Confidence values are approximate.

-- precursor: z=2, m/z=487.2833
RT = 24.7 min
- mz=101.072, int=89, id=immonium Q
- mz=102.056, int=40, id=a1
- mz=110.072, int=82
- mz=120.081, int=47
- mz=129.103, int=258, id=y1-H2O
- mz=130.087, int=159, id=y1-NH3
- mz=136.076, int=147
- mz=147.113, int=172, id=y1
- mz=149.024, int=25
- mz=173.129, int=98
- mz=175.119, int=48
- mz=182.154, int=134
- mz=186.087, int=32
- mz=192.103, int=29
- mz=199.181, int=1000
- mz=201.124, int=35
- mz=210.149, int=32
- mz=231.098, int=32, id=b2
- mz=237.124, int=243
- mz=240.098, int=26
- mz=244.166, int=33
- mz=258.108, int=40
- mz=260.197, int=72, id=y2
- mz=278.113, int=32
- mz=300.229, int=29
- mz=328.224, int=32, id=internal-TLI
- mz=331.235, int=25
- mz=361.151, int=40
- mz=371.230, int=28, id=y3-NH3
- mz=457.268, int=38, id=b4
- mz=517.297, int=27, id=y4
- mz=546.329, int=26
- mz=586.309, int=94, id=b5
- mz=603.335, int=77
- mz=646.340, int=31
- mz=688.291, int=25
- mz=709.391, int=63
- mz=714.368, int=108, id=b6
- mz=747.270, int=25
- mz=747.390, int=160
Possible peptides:
* ETLIQ[+0.9840]QLK, 0.40
* ETLIQ[+0.9840]QIK, 0.40
* ETLIQQ[+0.9840]LK, 0.10

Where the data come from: Sample species: Homo sapiens. Conditions of this sample: material: cells; health: clear cell renal cell carcinoma; treatment: rabbit IgG control pull-down. The proteins had been digested by trypsin. Fragmentation was carried out by HCD, with Q Exactive as the instrument.